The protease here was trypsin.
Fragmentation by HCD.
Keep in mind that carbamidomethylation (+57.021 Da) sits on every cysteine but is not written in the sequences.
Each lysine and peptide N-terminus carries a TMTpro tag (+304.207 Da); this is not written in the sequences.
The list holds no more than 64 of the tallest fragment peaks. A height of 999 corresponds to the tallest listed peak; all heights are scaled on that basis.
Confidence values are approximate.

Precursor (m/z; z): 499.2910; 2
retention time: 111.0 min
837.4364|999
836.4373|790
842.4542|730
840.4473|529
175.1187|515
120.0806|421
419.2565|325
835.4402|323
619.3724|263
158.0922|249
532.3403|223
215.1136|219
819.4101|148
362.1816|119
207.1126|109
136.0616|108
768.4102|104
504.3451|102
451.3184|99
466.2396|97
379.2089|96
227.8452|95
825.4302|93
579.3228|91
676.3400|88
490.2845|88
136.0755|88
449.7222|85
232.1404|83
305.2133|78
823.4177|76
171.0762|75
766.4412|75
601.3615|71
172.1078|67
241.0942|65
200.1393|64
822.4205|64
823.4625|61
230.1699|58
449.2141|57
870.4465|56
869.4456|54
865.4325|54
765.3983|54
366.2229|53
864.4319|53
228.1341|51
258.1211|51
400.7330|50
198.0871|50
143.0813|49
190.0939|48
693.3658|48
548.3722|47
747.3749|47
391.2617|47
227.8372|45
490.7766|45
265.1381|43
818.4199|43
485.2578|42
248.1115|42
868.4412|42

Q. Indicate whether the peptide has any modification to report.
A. No modification to report.

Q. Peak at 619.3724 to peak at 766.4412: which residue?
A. The spacing comes out at 147.0688. That corresponds to phenylalanine (F), residue mass 147.0684.

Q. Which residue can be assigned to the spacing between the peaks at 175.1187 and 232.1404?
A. The spacing of 57.0217 matches glycine (G), whose residue mass is 57.0215.

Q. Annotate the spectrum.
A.
immonium F	120.0806
y1-NH3+	158.0922
y1+	175.1187
y2-NH3+	215.1136
y2+	232.1404
tag ion	305.2133
y3-NH3+	362.1816
y3+	379.2089
a2+	391.2617
b2+	419.2565
y4-NH3+	449.2141
y4+	466.2396
prec-H2O++	490.2845
prec-NH3++	490.7766
a3+	504.3451
b3+	532.3403
y5+	579.3228
b4-H2O+	601.3615
b4+	619.3724
b5+	766.4412
b6+	823.4625

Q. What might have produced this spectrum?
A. GGISFGR
Match confidence: 0.99

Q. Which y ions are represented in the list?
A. y1, y2, y3, y4 and y5.

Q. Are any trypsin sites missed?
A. None.

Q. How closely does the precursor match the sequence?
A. Calc. m/z 499.2911, error -0.3 ppm.

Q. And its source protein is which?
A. Astrotactin-2 (ASTN2, O75129), residues 390 to 396.